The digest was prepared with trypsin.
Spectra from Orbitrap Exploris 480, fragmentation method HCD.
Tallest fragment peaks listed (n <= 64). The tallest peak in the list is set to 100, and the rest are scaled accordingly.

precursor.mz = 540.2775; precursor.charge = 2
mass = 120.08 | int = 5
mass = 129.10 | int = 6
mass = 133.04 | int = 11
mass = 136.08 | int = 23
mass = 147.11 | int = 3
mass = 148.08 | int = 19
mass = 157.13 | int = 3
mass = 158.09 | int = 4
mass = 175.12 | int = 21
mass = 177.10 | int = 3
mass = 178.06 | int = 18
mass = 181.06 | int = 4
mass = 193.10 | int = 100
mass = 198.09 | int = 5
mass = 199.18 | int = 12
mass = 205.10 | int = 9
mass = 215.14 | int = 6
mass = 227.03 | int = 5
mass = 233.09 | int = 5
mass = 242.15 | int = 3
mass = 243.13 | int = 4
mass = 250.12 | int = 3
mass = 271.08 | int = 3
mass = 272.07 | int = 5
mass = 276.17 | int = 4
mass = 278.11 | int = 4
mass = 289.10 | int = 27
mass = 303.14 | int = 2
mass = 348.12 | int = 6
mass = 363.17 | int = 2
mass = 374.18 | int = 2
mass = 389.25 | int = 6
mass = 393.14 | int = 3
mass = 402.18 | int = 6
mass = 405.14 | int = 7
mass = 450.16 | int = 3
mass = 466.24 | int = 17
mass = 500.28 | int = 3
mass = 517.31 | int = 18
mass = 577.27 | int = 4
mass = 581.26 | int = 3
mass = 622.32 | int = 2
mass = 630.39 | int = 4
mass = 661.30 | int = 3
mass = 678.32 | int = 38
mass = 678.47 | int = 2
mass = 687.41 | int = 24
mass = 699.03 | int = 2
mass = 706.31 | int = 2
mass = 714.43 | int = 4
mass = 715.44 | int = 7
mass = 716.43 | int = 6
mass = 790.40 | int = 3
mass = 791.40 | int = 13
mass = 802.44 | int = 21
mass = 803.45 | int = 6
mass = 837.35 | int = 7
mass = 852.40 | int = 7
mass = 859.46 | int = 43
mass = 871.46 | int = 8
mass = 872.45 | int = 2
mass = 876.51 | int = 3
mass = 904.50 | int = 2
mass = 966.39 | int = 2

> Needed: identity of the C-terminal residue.
R = arginine.

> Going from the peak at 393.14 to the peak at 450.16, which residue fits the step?
Here the gap is 57.02, a match for glycine (G) with its residue mass of 57.02.

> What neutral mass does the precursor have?
In daltons, 1078.540, from (m/z − 1.00728) × 2.

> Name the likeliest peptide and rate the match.
(cam)-YGDGIQLTR 0.85

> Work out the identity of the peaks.
y1+ 175.12 | y2+ 276.17 | y3+ 389.25 | y4+ 517.31 | y5+ 630.39 | y6+ 687.41 | y7+ 802.44 | y8+ 859.46 | b2+ 278.11 | b3+ 393.14 | b4+ 450.16 | y1-NH3+ 158.09 | y4-NH3+ 500.28 | a1+ 193.10 | a2+ 250.12 | internal LT 215.14 | internal IQ 242.15 | imm. Y 136.08

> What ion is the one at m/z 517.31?
Ion y4+ is the peak at m/z 517.31: the last 4 residues (QLTR), charge 1+.

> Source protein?
Desmoplakin (DSP, P15924), residues 95 to 103.

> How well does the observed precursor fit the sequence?
Compared with the calculated m/z (540.2776), the error amounts to -0.3 ppm.

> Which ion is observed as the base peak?
m/z 193.10 is assigned as a1+, that is, the first residue (Y), charge 1+, minus CO.